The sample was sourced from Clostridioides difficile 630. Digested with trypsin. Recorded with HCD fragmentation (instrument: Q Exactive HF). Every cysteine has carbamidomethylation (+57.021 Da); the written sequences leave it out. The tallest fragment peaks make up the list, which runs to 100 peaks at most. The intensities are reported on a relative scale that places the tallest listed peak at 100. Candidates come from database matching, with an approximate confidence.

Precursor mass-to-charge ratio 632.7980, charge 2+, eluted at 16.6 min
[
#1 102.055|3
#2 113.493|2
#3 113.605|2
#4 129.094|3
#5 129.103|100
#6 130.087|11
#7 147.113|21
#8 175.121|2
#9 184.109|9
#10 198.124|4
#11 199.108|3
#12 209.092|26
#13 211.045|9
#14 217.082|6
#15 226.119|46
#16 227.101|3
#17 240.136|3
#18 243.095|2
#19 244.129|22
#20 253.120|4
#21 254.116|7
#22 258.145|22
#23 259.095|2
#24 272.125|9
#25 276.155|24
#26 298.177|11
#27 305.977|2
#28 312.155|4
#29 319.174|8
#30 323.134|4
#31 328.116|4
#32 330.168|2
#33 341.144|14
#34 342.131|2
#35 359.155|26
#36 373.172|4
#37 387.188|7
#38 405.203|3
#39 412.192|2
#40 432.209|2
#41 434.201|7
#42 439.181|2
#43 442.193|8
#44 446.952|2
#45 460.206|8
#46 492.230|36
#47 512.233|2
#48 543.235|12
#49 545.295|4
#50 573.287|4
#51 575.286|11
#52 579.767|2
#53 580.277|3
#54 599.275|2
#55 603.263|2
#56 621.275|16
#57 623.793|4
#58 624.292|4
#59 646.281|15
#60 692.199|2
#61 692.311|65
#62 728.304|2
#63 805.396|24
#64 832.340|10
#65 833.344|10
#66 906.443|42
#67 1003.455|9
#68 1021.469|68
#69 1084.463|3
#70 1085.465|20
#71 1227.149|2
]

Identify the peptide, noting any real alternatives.
DKDTIAESEEK (confidence 0.99)

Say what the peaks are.
102.06 = imm E, 129.10 = y1-H2O+, 130.09 = y1-NH3+, 147.11 = y1+, 217.08 = internal DT, 226.12 = b2-H2O+, 227.10 = b2-NH3+, 244.13 = b2+, 258.15 = y2-H2O+, 259.10 = internal EE, 276.16 = y2+, 312.16 = internal DTI-H2O, 330.17 = internal DTI, 341.14 = b3-H2O+, 342.13 = b3-NH3+, 359.16 = b3+, 387.19 = b7++, 405.20 = y3+, 432.21 = a4+, 442.19 = b4-H2O+, 460.21 = b4+, 492.23 = y4+, 545.30 = a5+, 573.29 = b5+, 575.29 = y10++, 603.26 = y5-H2O+, 621.28 = y5+, 623.79 = precursor-H2O++, 624.29 = precursor-NH3++, 692.31 = y6+, 805.40 = y7+, 906.44 = y8+, 1003.46 = y9-H2O+, 1021.47 = y9+

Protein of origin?
Stage V sporulation protein T (spoVT, Q180Z9), residues 155 to 165.